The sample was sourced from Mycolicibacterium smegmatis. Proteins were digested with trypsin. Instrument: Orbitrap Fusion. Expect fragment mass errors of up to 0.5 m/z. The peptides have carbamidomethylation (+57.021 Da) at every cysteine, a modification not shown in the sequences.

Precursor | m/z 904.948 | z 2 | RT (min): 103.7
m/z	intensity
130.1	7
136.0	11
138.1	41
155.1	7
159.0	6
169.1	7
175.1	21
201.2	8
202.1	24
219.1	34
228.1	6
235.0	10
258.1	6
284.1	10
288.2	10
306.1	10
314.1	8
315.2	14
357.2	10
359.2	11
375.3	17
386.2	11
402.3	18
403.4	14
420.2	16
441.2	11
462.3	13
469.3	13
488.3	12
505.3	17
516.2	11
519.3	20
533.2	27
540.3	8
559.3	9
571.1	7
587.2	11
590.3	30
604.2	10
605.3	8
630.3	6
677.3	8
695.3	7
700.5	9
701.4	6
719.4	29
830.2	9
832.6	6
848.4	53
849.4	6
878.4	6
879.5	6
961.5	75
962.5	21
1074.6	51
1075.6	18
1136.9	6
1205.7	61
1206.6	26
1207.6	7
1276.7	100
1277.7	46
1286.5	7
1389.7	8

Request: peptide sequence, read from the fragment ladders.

Taking the precursor at m/z 904.948 with its charge of 2+, we get a neutral mass of 1807.881 Da.

Take water plus a proton (19.018) as the start and read the y series from the C-terminus:
y1 175.1: +156.1 = R
y3 375.3: +200.2 = a gap that fits A + E, or L/I + S, or T + V (order open)
y4 462.3: +87.0 = S
y5 519.3: +57.0 = G
y6 590.3: +71.0 = A
y7 719.4: +129.1 = E
y9 961.5: +242.1 = a gap that fits E + L/I, or K/Q + N (order open)
y10 1074.6: +113.1 = L/I
y11 1205.7: +131.1 = M
y12 1276.7: +71.0 = A
y13 1389.7: +113.0 = L/I
From the last y ion to the whole peptide (MH+): 419.2 = a gap, left open

From the N-terminus, the b series, with one proton (1.007) as its origin:
b2 219.1: +218.1 = a gap that fits A + F, or A + M(+15.99), or M + S (order open)
b3 306.1: +87.0 = S
b4 420.2: +114.1 = N
b5 533.2: +113.0 = L/I
b6 604.2: +71.0 = A

The steps fix [218.1]SNLAML[242.1]EAGS[200.2]R, where a mass stands for residues that they leave open. Any L could be I.

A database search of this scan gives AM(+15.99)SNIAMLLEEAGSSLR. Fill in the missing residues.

218.1 Da is AM(+15.99), whose residues add up to 218.073.
242.1 Da is LE, whose residues add up to 242.127.
200.2 Da is SL, whose residues add up to 200.116.
Its calculated mass is 1807.881 Da, and the precursor gives 1807.881.

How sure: almost certain, 99%
Explained peaks: y(1) 175.1 | b(2)-H2O 201.2 | b(2) 219.1 | b(3)-H2O or y(2) 288.2 | b(3) 306.1 | y(3)-H2O 357.2 | y(3) 375.3 | b(4)-H2O 402.3 | b(4) 420.2 | y(4) 462.3 | a(5) 505.3 | b(5)-NH3 516.2 | y(5) 519.3 | b(5) 533.2 | b(6)-NH3 587.2 | y(6) 590.3 | b(6) 604.2 | y(13)++ 695.3 | y(7) 719.4 | y(8) or b(8) 848.4 | y(9) 961.5 | y(9) isotope 962.5 | y(10) 1074.6 | y(10) isotope 1075.6 | y(11) 1205.7 | y(11) isotope 1206.6 | y(12) 1276.7 | y(12) isotope 1277.7 | y(13) 1389.7